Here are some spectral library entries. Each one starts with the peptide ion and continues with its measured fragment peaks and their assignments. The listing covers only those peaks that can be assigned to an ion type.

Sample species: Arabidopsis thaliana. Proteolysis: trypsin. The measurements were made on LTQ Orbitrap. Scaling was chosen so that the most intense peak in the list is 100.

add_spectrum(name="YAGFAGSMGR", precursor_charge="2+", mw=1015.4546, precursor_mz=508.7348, Mz=[120.081,136.075,175.118,207.112,235.108,292.130,578.271,725.333,782.360,853.397], intensity=[11,82,9,66,23,21,65,11,100,30], ion=["imm F","imm Y","y(1)","a(2)","b(2)","b(3)","y(6)","y(7)","y(8)","y(9)"])
How sure: very high